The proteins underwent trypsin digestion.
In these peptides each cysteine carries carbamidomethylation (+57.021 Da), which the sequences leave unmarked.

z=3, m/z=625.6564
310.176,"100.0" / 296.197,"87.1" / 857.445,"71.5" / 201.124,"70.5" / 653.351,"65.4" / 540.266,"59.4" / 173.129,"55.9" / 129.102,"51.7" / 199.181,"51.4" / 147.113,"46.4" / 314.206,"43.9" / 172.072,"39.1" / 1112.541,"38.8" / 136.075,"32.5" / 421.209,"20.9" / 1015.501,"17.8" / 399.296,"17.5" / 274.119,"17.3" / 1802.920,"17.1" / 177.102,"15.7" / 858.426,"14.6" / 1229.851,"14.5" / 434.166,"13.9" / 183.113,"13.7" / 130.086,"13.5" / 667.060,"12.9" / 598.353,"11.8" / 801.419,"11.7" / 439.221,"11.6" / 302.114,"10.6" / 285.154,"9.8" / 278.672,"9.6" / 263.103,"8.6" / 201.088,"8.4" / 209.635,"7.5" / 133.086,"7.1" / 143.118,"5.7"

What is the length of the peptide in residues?
Length: 17 residues.

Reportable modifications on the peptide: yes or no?
Nope.

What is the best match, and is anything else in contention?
{"ISLIGNFDGTGFLTEYK": "secure"}

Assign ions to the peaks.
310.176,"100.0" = y2 / 296.197,"87.1" = b3-H2O / 857.445,"71.5" = y7 / 201.124,"70.5" = b2 / 653.351,"65.4" = y5 / 540.266,"59.4" = y4 / 173.129,"55.9" = a2 / 129.102,"51.7" = y1-H2O / 199.181,"51.4" = ? / 147.113,"46.4" = y1 / 314.206,"43.9" = b3 / 172.072,"39.1" = int(GN) / 1112.541,"38.8" = y10-H2O / 136.075,"32.5" = Imm-Y / 421.209,"20.9" = y3-H2O / 1015.501,"17.8" = y9 / 399.296,"17.5" = ? / 274.119,"17.3" = ? / 1802.920,"17.1" = ? / 177.102,"15.7" = ? / 858.426,"14.6" = ? / 1229.851,"14.5" = ? / 434.166,"13.9" = int(GNFD) / 183.113,"13.7" = b2-H2O / 130.086,"13.5" = y1-NH3 / 667.060,"12.9" = ? / 598.353,"11.8" = b6 / 801.419,"11.7" = ? / 439.221,"11.6" = y3 / 302.114,"10.6" = ? / 285.154,"9.8" = int(IGN) / 278.672,"9.6" = ? / 263.103,"8.6" = int(FD) / 201.088,"8.4" = ? / 209.635,"7.5" = ? / 133.086,"7.1" = ? / 143.118,"5.7" = ?

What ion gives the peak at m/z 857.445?
m/z 857.445 is identified as y7, representing the last 7 residues (GFLTEYK), charge 1+.